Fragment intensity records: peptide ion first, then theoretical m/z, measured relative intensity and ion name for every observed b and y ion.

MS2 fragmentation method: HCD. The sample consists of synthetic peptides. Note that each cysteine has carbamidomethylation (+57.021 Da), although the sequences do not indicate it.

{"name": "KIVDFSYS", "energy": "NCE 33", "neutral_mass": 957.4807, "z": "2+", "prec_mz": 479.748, "Mz": [106.050,242.186,269.113,341.255,456.282,603.350,690.382,853.445], "intensity": [999,80,380,170,300,270,549,80], "ann": ["y1","b2","y2","b3","b4","b5","b6","b7"]}

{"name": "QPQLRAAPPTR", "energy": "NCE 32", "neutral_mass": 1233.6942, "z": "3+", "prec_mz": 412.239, "Mz": [175.119,226.119,235.640,276.167,373.219,384.727,441.269,470.272,505.299,530.799,541.309,553.825,612.346], "intensity": [400,30,290,50,559,210,290,999,549,30,130,250,150], "ann": ["y1","b2","y4^2+","y2","y3","y7^2+","y8^2+","y4","y9^2+","b10^2+","y5","y10^2+","y6"]}

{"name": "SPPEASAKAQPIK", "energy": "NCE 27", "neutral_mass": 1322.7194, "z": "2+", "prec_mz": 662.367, "Mz": [147.113,185.092,260.197,282.145,357.250,411.187,457.277,482.225,484.246,485.308,521.798,532.772,556.345,569.257,570.325,589.314,618.851,640.294,684.440,755.477,768.389,839.426,842.509,913.547,967.484,1042.589,1139.642,1177.621], "intensity": [70,480,10,60,190,70,20,110,20,10,20,40,50,20,609,60,629,40,60,70,30,50,180,140,130,110,999,70], "ann": ["y1","b2","y2","b3","y3","b4","y9^2+","b5","b10^2+","y4","y10^2+","b11^2+","y5","b6","y11^2+","b12^2+","y12^2+","b7","y6","y7","b8","b9","y8","y9","b10","y10","y11","b12"]}

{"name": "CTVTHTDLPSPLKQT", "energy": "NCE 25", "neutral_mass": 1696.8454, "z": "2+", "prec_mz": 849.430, "Mz": [248.124,262.086,376.219,462.202,586.356,599.261,605.282,618.833,661.824,669.357,700.308,718.891,725.872,770.441,789.901,815.335,883.525,928.419,998.552,1099.599,1112.504,1236.658,1322.641,1337.706,1450.736], "intensity": [159,91,295,68,284,114,136,79,57,102,91,79,125,318,999,261,216,556,79,148,488,148,375,125,193], "ann": ["y2","b2","y3","b4","y5","b5","b11^2+","y11^2+","b12^2+","y12^2+","b6","y13^2+","b13^2+","y7","b14^2+","b7","y8","b8","y9","y10","b10","y11","b12","y12","b13"]}

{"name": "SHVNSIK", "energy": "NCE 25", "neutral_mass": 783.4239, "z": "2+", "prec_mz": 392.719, "Mz": [147.113,225.098,260.197,263.124,324.167,347.229,349.203,438.210,461.272,525.242,560.340,638.326,697.399], "intensity": [440,909,70,40,210,60,729,110,230,350,999,100,20], "ann": ["y1","b2","y2","b5^2+","b3","y3","y6^2+","b4","y4","b5","y5","b6","y6"]}

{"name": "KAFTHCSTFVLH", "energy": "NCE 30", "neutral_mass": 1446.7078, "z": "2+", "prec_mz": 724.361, "Mz": [156.077,200.139,269.161,347.208,368.229,448.255,467.216,500.737,515.298,540.750,551.261,585.314,590.284,616.345,624.795,646.826,660.314,703.377,745.345,832.377,863.408,933.425,1000.467,1080.493,1101.515,1179.562,1248.583,1292.646,1319.620], "intensity": [999,20,320,30,40,30,10,40,20,110,20,60,140,20,90,40,80,40,30,20,70,40,80,100,50,210,30,230,10], "ann": ["y1","b2","y2","b3","y3","b4","b8^2+","y8^2+","y4","b9^2+","y9^2+","b5","b10^2+","y5","y10^2+","b11^2+","y11^2+","y6","b6","b7","y7","b8","y8","b9","y9","b10","y10","b11","y11"]}

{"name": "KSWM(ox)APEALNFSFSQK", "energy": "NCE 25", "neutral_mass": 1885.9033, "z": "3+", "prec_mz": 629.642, "Mz": [147.113,275.128,275.171,310.647,359.173,362.203,372.190,402.214,423.694,429.211,459.213,485.753,509.272,515.755,521.272,549.249,572.776,596.304,620.286,634.320,646.311,669.838,689.827,743.372,846.381,857.415,917.419,970.499,1030.503,1041.536,1144.546], "intensity": [60,10,20,20,50,140,90,10,100,120,270,90,250,140,50,70,110,729,350,90,160,50,20,639,350,969,999,140,240,70,130], "ann": ["y1","b4^2+","y2","b5^2+","b6^2+","y3","y6^2+","b3","b7^2+","y7^2+","b8^2+","y8^2+","y4","b9^2+","y9^2+","b4","b10^2+","y5","b5","y11^2+","b11^2+","y12^2+","b12^2+","y6","b7","y7","b8","y8","b9","y9","b10"]}

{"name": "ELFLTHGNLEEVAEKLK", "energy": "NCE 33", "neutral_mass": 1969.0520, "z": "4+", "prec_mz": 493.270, "Mz": [147.113,243.134,260.197,294.689,344.224,388.292,456.249,456.732,473.266,489.932,517.334,527.626,529.808,588.372,614.344,615.340,683.870,687.440,734.394,790.936,816.483,912.457,945.525], "intensity": [160,140,150,120,70,180,80,30,20,100,290,70,20,999,20,30,170,410,90,20,430,120,90], "ann": ["y1","b2","y2","y5^2+","y6^2+","y3","y12^3+","b8^2+","y8^2+","y13^3+","y4","y14^3+","y9^2+","y5","y16^3+","y11^2+","y12^2+","y6","y13^2+","y14^2+","y7","b8","y8"]}

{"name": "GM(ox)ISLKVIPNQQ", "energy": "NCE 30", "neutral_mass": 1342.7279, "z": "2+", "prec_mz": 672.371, "Mz": [147.076,205.064,275.135,318.148,389.178,405.180,486.231,518.264,599.337,646.359,745.428,826.478,858.512,1026.594,1069.607,1139.678,1197.666], "intensity": [919,380,220,140,80,70,999,100,160,100,310,80,919,110,130,80,90], "ann": ["y1","b2","y2","b3","y3","b4","y4","b5","b11^2+","b6","b7","y7","b8","y9","b10","y10","b11"]}

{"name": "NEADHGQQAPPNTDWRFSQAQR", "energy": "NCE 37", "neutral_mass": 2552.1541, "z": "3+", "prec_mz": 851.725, "Mz": [175.119,244.093,315.130,374.215,430.157,539.781,567.216,589.305,624.237,736.374,752.296,801.892,837.411,880.354,901.440,951.391,993.980,1062.510,1078.554], "intensity": [370,260,70,70,70,999,170,150,160,230,90,450,210,120,120,90,310,160,160], "ann": ["y1","b2","b3","y3","b4","y8^2+","b5","y5","b6","y6","b7","y13^2+","y14^2+","b8","y15^2+","b9","y17^2+","y18^2+","y8"]}

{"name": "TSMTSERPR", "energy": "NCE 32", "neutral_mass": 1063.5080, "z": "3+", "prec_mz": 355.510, "Mz": [175.119,189.087,214.640,272.172,322.677,373.201,438.721,482.237,644.347,745.395], "intensity": [470,190,180,380,200,739,919,999,200,250], "ann": ["y1","b2","y3^2+","y2","y5^2+","y6^2+","y7^2+","y8^2+","y5","y6"]}